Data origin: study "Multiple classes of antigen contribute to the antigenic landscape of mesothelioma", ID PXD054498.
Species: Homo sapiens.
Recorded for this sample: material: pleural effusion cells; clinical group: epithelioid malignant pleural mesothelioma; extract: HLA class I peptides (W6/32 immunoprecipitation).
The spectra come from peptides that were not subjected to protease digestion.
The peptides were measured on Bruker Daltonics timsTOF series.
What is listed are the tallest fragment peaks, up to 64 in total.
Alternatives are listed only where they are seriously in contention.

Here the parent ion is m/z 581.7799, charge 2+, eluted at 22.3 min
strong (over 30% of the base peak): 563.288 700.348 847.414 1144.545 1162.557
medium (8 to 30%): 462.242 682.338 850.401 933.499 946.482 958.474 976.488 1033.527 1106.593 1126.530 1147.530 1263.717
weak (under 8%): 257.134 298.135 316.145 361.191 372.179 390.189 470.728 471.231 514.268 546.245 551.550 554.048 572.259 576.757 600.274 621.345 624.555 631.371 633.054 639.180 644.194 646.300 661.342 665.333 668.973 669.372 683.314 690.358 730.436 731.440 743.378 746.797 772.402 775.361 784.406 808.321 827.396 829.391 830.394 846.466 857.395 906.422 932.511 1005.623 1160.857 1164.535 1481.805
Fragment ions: 361.191 [y2 +RW], 462.242 [y3 +T], 563.288 [y4 +T], 700.348 [y5 +H], 847.414 [y6 +F], 946.482 [y7 +V], 316.145 [b3 +ESV], 600.274 [b5 +FH], 958.474 [b8 +TTR], 682.338 [y5-H2O], 830.394 [y6-NH3], 298.135 [b3-H2O], 683.314 [b6-H2O], 470.728 [b8-H2O++], 1162.557 [parent], 471.231 [int SVFH]
Candidate: ESVFHTTRW
Match confidence: firm, 99%
Error: -9.8 ppm; Explained intensity: 55%; Backbone bonds with an ion: 7 of 8; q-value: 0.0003; From protein: NADH dehydrogenase [ubiquinone] 1 alpha subcomplex subunit 13 (NDUFA13, Q9P0J0); Neutral mass: 1161.545 Da; Order not fixed by the main ion series: E1-S2